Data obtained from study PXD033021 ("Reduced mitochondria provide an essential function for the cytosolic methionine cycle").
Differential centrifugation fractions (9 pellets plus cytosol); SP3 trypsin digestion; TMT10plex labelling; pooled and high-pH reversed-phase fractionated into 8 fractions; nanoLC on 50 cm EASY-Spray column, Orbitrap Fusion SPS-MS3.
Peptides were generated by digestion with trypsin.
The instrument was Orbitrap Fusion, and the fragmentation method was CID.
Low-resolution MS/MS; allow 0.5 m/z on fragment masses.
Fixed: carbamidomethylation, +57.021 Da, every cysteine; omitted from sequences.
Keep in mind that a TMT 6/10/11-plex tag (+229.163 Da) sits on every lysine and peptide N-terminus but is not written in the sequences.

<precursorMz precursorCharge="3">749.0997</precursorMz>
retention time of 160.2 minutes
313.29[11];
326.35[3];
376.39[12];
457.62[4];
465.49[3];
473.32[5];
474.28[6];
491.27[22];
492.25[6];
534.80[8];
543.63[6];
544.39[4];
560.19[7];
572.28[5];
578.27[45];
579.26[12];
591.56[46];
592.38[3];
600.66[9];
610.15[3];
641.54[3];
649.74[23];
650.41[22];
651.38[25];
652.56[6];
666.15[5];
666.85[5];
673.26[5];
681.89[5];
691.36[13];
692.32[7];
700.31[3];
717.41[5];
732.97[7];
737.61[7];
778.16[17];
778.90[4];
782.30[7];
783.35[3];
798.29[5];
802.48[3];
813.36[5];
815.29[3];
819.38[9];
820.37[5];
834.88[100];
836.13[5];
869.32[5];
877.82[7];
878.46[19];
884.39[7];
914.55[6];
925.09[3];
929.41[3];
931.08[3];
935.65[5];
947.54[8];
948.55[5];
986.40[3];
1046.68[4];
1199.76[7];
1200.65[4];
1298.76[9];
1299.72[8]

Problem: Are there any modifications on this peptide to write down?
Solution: The answer is no.

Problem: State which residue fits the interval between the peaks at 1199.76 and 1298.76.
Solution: The spacing of 99.00 matches valine (V), whose residue mass is 99.07.

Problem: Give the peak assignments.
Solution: 376.39 [y(1)+], 473.32 [y(2)-H2O+], 491.27 [y(2)+], 492.25 [y(2)+ iso1], 534.80 [b(8)-H2O++], 572.28 [b(3)+], 578.27 [y(3)+], 579.26 [y(3)+ iso1], 591.56 [b(9)-H2O++], 600.66 [b(9)++], 649.74 [b(10)++], 691.36 [y(4)+], 692.32 [y(4)+ iso1], 778.16 [b(12)++], 802.48 [y(5)-NH3+], 819.38 [y(5)+], 820.37 [y(5)+ iso1], 834.88 [b(13)++], 878.46 [b(14)++], 914.55 [b(6)+], 935.65 [b(15)++], 947.54 [y(6)+], 948.55 [y(6)+ iso1], 1046.68 [y(7)+], 1199.76 [b(9)+], 1200.65 [b(9)+ iso1], 1298.76 [b(10)+], 1299.72 [b(10)+ iso1]

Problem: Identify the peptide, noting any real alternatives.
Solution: TIQNEVATLVQQLSDK (near certain, 99%)